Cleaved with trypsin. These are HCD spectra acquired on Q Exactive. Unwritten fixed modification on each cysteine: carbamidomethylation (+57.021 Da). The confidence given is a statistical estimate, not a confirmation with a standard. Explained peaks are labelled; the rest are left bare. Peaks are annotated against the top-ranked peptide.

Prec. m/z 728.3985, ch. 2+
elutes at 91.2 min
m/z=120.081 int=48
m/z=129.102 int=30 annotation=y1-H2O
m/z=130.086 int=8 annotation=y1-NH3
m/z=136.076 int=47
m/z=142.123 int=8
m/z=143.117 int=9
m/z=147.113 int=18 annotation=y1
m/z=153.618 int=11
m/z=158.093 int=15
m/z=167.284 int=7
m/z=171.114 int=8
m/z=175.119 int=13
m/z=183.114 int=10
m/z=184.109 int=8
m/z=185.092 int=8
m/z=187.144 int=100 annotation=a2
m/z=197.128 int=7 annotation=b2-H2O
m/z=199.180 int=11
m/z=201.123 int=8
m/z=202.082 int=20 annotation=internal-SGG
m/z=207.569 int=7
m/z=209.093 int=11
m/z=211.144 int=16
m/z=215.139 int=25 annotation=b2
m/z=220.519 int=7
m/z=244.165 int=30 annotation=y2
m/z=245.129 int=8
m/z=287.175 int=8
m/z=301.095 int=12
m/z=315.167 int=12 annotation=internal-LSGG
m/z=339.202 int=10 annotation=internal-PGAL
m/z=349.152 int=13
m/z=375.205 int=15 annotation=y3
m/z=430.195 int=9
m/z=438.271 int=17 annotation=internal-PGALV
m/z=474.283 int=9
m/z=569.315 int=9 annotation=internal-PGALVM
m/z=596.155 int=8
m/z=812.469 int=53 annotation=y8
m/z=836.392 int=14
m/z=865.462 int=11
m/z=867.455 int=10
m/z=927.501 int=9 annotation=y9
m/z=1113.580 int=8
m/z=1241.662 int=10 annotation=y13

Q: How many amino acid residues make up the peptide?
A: 15 amino acid residues.

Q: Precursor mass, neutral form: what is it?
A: With 1.00728 as the proton mass, (m/z − 1.00728) × 2 = 1454.782 Da.

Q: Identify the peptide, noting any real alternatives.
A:
1. TLSGGLDPGALVMPK [99%]